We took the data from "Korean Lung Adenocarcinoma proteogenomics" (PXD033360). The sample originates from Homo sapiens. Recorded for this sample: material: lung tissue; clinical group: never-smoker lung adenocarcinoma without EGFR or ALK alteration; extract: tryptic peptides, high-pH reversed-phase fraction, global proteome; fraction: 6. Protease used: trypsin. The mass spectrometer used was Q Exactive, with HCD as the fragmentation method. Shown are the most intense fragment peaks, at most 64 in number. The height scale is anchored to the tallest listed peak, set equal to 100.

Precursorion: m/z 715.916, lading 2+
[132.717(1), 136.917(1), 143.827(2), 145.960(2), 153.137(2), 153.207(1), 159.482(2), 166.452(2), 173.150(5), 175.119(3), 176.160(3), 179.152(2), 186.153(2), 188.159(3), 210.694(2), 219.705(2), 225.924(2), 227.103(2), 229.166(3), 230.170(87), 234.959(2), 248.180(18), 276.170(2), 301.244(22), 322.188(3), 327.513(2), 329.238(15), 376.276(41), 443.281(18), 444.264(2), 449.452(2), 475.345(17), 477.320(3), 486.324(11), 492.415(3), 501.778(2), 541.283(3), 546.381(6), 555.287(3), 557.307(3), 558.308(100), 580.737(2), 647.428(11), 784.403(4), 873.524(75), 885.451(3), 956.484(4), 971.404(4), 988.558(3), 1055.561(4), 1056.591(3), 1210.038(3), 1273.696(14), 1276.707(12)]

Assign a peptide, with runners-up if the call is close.
[TMT6plex]-VNDPETAVK[TMT6plex]
Estimated confidence: 0.99
Close rivals: n/a

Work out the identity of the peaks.
m/z 227.103: PE internal
m/z 230.170: intact tag
m/z 301.244: a1
m/z 329.238: b1
m/z 376.276: y1
m/z 443.281: b2
m/z 475.345: y2
m/z 541.283: b3-NH3
m/z 546.381: y3
m/z 558.308: b3
m/z 647.428: y4
m/z 784.403: b5
m/z 873.524: y6
m/z 885.451: b6
m/z 956.484: b7
m/z 988.558: y7
m/z 1055.561: b8